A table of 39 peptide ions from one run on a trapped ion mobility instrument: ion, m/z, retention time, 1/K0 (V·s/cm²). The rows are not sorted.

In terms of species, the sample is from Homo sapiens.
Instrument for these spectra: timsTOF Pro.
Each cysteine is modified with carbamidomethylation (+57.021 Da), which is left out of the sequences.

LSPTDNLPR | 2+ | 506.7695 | 37.8 min | 0.857
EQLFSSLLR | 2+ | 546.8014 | 69.0 min | 0.895
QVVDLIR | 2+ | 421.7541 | 44.4 min | 0.791
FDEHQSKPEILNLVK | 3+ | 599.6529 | 52.0 min | 0.885
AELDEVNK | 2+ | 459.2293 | 22.1 min | 0.800
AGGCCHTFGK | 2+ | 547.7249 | 1.2 min | 0.843
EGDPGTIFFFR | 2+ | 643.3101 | 79.0 min | 0.923
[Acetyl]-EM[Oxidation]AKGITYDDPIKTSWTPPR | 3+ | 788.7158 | 86.6 min | 0.926
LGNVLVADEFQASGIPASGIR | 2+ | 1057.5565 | 78.7 min | 1.211
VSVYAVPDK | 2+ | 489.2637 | 36.1 min | 0.823
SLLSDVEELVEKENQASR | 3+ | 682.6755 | 91.1 min | 0.918
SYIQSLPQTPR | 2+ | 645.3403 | 45.6 min | 0.947
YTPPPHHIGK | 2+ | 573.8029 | 15.5 min | 0.893
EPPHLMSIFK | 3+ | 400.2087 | 57.2 min | 0.773
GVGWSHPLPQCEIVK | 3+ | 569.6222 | 51.1 min | 0.796
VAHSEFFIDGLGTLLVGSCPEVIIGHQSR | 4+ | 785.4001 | 96.5 min | 0.969
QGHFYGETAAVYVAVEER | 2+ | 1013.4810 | 56.5 min | 1.173
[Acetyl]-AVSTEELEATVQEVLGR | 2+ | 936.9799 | 109.6 min | 1.195
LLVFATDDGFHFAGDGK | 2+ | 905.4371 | 74.9 min | 1.179
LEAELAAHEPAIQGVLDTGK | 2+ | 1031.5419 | 63.5 min | 1.253
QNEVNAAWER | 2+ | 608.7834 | 32.6 min | 0.899
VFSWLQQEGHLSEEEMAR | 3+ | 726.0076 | 66.2 min | 0.957
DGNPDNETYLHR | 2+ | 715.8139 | 26.9 min | 0.967
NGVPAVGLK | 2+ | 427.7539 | 35.8 min | 0.759
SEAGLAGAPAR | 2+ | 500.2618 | 23.7 min | 0.802
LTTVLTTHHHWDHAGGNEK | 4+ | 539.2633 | 26.2 min | 0.886
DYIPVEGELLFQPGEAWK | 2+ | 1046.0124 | 95.9 min | 1.179
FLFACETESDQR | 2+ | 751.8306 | 51.4 min | 1.011
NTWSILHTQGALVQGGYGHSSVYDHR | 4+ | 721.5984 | 54.7 min | 0.941
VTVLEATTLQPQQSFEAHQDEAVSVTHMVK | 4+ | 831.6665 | 68.0 min | 1.045
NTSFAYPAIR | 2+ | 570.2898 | 48.5 min | 0.880
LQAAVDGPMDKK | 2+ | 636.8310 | 27.3 min | 0.971
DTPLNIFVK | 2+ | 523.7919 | 71.1 min | 0.868
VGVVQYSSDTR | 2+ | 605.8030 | 31.1 min | 0.887
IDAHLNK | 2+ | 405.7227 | 14.7 min | 0.779
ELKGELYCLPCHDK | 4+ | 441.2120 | 39.4 min | 0.778
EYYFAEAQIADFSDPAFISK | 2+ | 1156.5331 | 92.5 min | 1.282
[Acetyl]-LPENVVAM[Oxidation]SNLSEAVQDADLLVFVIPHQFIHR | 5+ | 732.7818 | 102.6 min | 0.956
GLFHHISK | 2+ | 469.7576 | 15.9 min | 0.825